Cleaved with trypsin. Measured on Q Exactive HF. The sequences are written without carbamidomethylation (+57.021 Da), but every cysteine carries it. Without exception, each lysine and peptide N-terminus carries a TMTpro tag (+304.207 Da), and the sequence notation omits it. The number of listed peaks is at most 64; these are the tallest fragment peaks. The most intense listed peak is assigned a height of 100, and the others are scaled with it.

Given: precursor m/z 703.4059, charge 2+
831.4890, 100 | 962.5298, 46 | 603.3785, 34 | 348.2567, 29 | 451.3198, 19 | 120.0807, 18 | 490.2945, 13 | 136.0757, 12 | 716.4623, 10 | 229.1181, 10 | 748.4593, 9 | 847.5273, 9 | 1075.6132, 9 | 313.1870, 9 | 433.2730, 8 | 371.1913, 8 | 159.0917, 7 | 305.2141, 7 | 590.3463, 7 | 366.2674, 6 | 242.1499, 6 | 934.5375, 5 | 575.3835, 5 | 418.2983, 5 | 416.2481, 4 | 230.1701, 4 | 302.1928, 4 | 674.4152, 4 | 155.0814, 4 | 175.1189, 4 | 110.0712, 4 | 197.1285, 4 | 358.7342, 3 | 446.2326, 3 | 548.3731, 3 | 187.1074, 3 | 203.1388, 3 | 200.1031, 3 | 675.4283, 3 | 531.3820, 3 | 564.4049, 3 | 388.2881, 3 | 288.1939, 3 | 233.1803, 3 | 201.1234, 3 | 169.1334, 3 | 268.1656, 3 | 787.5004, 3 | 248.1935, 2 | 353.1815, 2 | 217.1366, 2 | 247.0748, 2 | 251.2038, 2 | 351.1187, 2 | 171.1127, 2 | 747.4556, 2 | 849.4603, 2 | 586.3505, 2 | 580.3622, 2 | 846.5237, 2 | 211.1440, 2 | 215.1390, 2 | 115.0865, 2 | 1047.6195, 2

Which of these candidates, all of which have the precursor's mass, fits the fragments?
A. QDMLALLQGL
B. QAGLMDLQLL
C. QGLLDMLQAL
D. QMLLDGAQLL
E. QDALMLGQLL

C = QGLLDMLQAL. Count the b and y ions that match: 1 for A, 2 for B, 8 for C, 2 for D and 1 for E.

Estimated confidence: very high
Ions assigned: y2 at 203.1388, b1 at 433.2730, b2 at 490.2945, b3 at 603.3785, b4 at 716.4623, b5 at 831.4890, b6 at 962.5298, b7 at 1075.6132, y3-H2O at 313.1870, b3-NH3 at 586.3505, a3 at 575.3835, a6 at 934.5375, a7 at 1047.6195, GL internal at 171.1127, QA internal at 200.1031, LD-CO internal at 201.1234, LD internal at 229.1181, LQ internal at 242.1499, DM internal at 247.0748, tag ion at 305.2141